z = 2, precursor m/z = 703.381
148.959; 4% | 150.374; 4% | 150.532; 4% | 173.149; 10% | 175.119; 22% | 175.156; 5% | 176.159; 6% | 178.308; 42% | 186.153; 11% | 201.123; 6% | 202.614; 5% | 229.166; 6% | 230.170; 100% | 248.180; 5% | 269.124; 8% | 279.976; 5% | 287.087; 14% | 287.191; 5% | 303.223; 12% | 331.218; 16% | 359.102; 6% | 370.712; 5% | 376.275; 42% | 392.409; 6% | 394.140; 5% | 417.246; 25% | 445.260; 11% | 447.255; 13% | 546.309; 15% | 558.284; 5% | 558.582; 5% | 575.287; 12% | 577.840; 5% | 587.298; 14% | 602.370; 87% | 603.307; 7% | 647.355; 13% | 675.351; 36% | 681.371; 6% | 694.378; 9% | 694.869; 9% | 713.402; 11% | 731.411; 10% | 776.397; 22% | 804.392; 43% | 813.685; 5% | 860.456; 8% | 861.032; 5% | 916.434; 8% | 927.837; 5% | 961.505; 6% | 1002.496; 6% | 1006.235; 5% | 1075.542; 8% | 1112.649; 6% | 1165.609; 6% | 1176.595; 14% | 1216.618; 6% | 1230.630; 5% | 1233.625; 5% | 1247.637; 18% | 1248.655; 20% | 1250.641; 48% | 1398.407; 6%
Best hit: [TMT6plex]-TNTEEPEK[TMT6plex]
Confidence: confident, 99%
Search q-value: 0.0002; Protein match: Sucrase-isomaltase, intestinal (Mgam, A0A571BF69); Protein's organism: Mus musculus; Observed mass: 1404.747 Da; Specificity: one end was not made by the enzyme
Peak labels: {"y1": 376.275, "y3": 602.370, "y4": 731.411, "y5": 860.456, "y6": 961.505, "y7": 1075.542, "b1": 331.218, "b2": 445.260, "b3": 546.309, "b4": 675.351, "b5": 804.392, "y4-H2O": 713.402, "a1": 303.223, "a4": 647.355, "a5": 776.397, "precursor-H2O(2+)": 694.378, "precursor-NH3(2+)": 694.869, "intact tag": 230.170}

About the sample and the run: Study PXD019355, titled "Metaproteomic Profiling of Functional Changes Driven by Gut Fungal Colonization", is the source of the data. The sample was prepared from Mus musculus. Digest: trypsin. Measured on Orbitrap Fusion Lumos (HCD).